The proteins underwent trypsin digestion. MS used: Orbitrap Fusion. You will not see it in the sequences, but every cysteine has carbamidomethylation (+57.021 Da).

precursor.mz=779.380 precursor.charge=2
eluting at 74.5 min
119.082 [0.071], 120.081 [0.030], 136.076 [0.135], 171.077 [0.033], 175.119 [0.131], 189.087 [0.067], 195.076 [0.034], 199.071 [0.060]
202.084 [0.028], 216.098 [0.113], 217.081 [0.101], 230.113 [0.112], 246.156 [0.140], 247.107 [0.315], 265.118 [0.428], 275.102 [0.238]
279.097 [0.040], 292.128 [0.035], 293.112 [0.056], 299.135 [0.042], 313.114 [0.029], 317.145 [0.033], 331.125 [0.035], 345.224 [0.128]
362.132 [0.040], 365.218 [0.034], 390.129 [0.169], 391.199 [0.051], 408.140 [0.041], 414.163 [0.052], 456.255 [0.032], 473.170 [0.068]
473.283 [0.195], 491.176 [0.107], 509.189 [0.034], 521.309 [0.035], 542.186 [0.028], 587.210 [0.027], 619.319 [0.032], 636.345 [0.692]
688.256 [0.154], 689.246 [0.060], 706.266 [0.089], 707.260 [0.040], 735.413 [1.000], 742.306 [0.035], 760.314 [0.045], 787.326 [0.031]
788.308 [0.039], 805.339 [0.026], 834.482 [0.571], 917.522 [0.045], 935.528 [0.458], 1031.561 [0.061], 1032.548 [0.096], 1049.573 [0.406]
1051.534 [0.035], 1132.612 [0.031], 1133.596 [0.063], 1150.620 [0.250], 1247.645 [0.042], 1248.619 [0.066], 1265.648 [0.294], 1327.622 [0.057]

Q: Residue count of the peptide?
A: 13 residues long.

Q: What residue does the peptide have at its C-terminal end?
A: Arginine, i.e. R.

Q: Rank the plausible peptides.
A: EYDTNTVVYQVAR, confident, 99%

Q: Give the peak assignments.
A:
136.076 → imm. Y
175.119 → y1
189.087 → int. DT-28
199.071 → int. DT-18
216.098 → int. TN
217.081 → int. DT
246.156 → y2
265.118 → a2
275.102 → b2-18
279.097 → int. YD
292.128 → int. YQ
293.112 → b2
299.135 → int. TNT-18
313.114 → int. DTN-18
317.145 → int. TNT
331.125 → int. DTN
345.224 → y3
390.129 → b3-18
391.199 → int. VYQ
408.140 → b3
456.255 → y4-17
473.283 → y4
491.176 → b4-18
509.189 → b4
619.319 → y5-17
636.345 → y5
706.266 → b6-18
735.413 → y6
805.339 → b7-18
834.482 → y7
917.522 → y8-18
935.528 → y8
1031.561 → y9-18
1032.548 → y9-17
1049.573 → y9
1132.612 → y10-18
1133.596 → y10-17
1150.620 → y10
1247.645 → y11-18
1248.619 → y11-17
1265.648 → y11

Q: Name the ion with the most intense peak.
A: The ion at m/z 735.413 is y6, corresponding to the last 6 residues (VYQVAR), charge 1+.